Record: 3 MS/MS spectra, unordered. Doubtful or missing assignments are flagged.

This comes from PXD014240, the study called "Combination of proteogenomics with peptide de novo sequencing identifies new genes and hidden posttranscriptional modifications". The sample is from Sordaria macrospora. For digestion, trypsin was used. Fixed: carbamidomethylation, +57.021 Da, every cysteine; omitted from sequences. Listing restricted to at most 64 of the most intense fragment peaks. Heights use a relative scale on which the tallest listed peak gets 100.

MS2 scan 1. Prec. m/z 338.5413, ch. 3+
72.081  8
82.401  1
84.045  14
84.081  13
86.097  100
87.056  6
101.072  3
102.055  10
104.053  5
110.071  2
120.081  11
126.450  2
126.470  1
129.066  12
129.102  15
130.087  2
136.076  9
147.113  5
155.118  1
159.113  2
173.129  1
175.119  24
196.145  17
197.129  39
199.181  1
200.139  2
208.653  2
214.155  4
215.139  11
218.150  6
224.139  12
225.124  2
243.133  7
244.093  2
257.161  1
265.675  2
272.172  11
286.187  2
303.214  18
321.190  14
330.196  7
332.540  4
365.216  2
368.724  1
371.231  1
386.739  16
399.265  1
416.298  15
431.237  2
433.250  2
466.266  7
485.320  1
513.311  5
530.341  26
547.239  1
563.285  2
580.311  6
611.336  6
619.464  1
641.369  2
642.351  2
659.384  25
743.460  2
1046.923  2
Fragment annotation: 175.12: y1 | 303.21: y2 | 416.30: y3 | 208.65: y3^2+ | 530.34: y4 | 265.68: y4^2+ | 659.38: y5 | 330.20: y5^2+ | 386.74: y6^2+ | 286.19: y2-NH3 | 200.14: y3-NH3^2+ | 513.31: y4-NH3 | 257.16: y4-NH3^2+ | 641.37: y5-H2O | 642.35: y5-NH3 | 321.19: y5-H2O^2+ | 224.14: b2-H2O | 225.12: b2-NH3 | 466.27: b4-H2O | 580.31: b5-H2O | 101.07: a1 | 214.16: a2 | 332.54: prec-H2O^3+ | 215.14: internal IE-CO | 243.13: internal IE | 244.09: internal EN | 84.05: Imm-E-H2O | 84.08: Imm-K-NH3 | 86.10: Imm-L/I | 87.06: Imm-N | 102.06: Imm-E
Putative IDs: {"QIIENLKR": "60%", "QIIELNKR": "15%"}

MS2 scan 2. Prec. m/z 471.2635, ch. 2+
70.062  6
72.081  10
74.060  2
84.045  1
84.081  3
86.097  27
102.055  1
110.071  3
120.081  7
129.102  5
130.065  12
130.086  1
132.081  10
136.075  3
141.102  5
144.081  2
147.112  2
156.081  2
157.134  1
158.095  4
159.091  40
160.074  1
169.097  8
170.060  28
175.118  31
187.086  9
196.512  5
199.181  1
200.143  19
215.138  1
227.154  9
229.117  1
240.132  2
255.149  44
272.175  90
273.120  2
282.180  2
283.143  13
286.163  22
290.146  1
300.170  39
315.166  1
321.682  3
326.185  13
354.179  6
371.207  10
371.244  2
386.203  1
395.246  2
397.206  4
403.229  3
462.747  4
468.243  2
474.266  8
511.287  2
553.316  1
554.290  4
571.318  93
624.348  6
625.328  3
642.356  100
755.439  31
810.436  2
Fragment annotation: 175.12: y1 | 290.15: y2 | 403.23: y3 | 474.27: y4 | 571.32: y5 | 286.16: y5^2+ | 642.36: y6 | 321.68: y6^2+ | 755.44: y7 | 300.17: b2 | 371.21: b3 | 158.10: y1-NH3 | 273.12: y2-NH3 | 386.20: y3-NH3 | 554.29: y5-NH3 | 624.35: y6-H2O | 625.33: y6-NH3 | 272.18: a2 | 462.75: prec-NH3^2+ | 141.10: internal AP-CO | 169.10: internal AP | 229.12: internal LD | 240.13: internal APA | 282.18: internal LAP | 397.21: internal PALD | 86.10: Imm-L/I | 159.09: Imm-W
Putative IDs: {"WLAPALDR": "99%"}
PTMs: none | Chemical formula: C44H68N12O11 | Explained intensity: 70% | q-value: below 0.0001 | Protein's organism: Sordaria macrospora | Residues whose order the peaks leave open: none

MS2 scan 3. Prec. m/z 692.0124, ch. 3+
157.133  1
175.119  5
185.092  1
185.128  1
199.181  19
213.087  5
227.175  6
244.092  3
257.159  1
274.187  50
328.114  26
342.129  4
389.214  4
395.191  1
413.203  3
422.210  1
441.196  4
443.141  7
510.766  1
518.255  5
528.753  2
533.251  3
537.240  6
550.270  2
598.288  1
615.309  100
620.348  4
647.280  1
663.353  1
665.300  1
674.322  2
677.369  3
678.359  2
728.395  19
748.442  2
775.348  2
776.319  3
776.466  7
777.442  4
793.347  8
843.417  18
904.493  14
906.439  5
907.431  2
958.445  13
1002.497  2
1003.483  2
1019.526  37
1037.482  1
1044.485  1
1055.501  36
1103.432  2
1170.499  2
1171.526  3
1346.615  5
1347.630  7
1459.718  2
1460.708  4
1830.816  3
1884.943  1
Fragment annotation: 175.12: y1 | 274.19: y2 | 389.21: y3 | 518.26: y4 | 615.31: y5 | 728.40: y6 | 843.42: y7 | 422.21: y7^2+ | 958.45: y8 | 1055.50: y9 | 227.18: b2 | 620.35: b5 | 677.37: b6 | 904.49: b8 | 1019.53: b9 | 1346.62: b12 | 1459.72: b13 | 257.16: y2-NH3 | 598.29: y5-NH3 | 413.20: y7-H2O^2+ | 1037.48: y9-H2O | 1830.82: y16-NH3 | 1002.50: b9-NH3 | 550.27: b10-NH3^2+ | 665.30: b12-NH3^2+ | 199.18: a2 | 185.09: internal DP-CO | 213.09: internal DP | 244.09: internal QD | 328.11: internal DPD | 342.13: internal PED | 441.20: internal PDDL | 443.14: internal DPDD
Putative IDs: {"LLQQHGVQDPDDLPEDVR": "99%"}
PTMs: none | Chemical formula: C88H140N26O32 | Explained intensity: 84% | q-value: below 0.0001 | Protein's organism: Sordaria macrospora | Residues whose order the peaks leave open: Q3-H5, V7-Q8